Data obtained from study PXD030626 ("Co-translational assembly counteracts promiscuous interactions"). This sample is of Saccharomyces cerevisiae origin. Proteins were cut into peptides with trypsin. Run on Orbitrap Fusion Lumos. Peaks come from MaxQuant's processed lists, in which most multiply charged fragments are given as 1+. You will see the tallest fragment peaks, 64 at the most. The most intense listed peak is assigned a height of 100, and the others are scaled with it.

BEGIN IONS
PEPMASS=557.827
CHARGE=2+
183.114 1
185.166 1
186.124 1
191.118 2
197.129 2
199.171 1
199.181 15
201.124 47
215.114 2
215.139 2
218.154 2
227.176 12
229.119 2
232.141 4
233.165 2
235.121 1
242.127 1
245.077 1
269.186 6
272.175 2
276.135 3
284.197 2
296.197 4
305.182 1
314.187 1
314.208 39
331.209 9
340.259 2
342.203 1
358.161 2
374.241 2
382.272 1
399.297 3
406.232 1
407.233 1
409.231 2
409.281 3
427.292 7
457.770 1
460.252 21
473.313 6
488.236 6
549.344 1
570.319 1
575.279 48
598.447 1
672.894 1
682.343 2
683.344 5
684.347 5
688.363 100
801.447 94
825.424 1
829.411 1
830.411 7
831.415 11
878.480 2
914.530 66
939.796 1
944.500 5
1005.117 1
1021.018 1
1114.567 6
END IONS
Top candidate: SLLLLDEVGR
Match confidence: very high
PTMs: none; Formula: C49H87N13O16; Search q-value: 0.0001; Residues the ladder does not order: S1-L2, G9-R10
Matched peaks:
- 232.141: y2
- 331.209: y3
- 460.252: y4
- 575.279: y5
- 688.363: y6
- 801.447: y7
- 914.530: y8
- 457.770: y8^2+
- 201.124: b2
- 314.208: b3
- 427.292: b4
- 215.114: y2-NH3
- 183.114: b2-H2O
- 296.197: b3-H2O
- 409.281: b4-H2O
- 399.297: a4
- 199.181: internal LL-CO
- 227.176: internal LL
- 229.119: internal LD
- 245.077: internal DE
- 340.259: internal LLL
- 342.203: internal LLD
- 358.161: internal LDE